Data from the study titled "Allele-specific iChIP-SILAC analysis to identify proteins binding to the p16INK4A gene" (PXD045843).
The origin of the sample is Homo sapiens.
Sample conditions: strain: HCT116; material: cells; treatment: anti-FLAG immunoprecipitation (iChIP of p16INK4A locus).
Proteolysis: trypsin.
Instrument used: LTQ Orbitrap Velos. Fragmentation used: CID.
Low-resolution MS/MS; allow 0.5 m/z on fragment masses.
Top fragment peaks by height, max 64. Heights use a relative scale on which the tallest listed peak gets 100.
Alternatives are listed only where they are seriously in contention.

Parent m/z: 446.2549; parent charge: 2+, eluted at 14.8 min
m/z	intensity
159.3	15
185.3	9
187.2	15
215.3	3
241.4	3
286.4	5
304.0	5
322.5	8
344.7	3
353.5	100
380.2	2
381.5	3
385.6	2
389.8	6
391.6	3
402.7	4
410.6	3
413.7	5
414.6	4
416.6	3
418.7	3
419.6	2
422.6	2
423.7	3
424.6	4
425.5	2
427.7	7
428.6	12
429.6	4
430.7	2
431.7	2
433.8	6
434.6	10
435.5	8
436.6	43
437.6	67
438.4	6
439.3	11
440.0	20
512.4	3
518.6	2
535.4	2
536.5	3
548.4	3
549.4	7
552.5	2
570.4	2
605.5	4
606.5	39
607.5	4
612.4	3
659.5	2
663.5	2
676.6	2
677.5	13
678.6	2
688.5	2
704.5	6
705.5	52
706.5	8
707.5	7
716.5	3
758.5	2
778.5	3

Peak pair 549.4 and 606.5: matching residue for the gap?
Observed difference: 57.1. Matching residue: glycine (G). Residue mass: 57.0.

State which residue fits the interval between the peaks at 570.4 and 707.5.
The gap equals 137.1 and corresponds to histidine (H), which has a residue mass of 137.1.

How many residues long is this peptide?
Length: 8 residues.

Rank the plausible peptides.
  SVVGNLHR[+10.0083] 99%

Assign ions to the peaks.
- 159.3: a2
- 185.3: y1
- 187.2: b2
- 322.5: y2
- 353.5: y6++
- 437.6: parent-H2O++
- 439.3: b5-H2O
- 549.4: y4
- 552.5: b6-H2O
- 570.4: b6
- 606.5: y5
- 607.5: y5 isotope
- 688.5: y6-NH3
- 705.5: y6
- 706.5: y6 isotope
- 707.5: b7

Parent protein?
28S rRNA (cytosine(4447)-C(5))-methyltransferase (NOP2, P46087), residues 424 to 431.